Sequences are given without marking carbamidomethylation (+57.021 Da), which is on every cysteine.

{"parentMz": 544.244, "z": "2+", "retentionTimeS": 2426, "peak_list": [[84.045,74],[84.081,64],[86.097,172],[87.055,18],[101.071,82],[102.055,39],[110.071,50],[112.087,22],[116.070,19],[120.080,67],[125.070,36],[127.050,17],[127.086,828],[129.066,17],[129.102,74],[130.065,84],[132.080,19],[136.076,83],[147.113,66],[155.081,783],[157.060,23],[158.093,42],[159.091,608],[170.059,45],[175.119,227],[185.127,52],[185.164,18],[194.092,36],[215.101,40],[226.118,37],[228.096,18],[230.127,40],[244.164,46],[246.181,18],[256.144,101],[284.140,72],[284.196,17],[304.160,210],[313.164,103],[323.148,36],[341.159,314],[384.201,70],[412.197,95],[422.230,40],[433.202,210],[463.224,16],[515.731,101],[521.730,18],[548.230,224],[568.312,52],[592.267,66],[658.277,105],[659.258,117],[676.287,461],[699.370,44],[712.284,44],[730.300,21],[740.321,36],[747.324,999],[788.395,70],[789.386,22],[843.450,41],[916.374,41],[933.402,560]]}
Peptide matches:
1) GPWAQDEER (confident)
Monoisotopic mass: 1086.4730 Da
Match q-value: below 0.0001
Source protein: Ladinin-1 (Lad1, P57016)
Protein positions: 150-158
Protein's organism: Mus musculus
Annotated peaks:
- immonium E-H2O, 84.045
- immonium Q, 101.071
- immonium E, 102.055
- immonium R-NH3, 112.087
- a2, 127.086
- b2, 155.081
- y1-NH3, 158.093
- immonium W, 159.091
- y1, 175.119
- int(PW-CO), 256.144
- int(PW), 284.140
- y2, 304.160
- a3, 313.164
- b3-H2O, 323.148
- b3, 341.159
- a4, 384.201
- b4, 412.197
- y3, 433.202
- y8++, 515.731
- y4, 548.230
- y5-H2O, 658.277
- y5-NH3, 659.258
- y5, 676.287
- y6-NH3, 730.300
- y6, 747.324
- y7-NH3, 916.374
- y7, 933.402

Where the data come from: Sample: Mus musculus. Conditions of this sample: strain: Pkd1 flox/flox; Pax8rtTA; TetOCre; material: primary kidney cell culture; extract: anti-Anks3 immunoprecipitate, 75 kDa gel band. Digestion was done with trypsin. Recorded on Q Exactive Plus.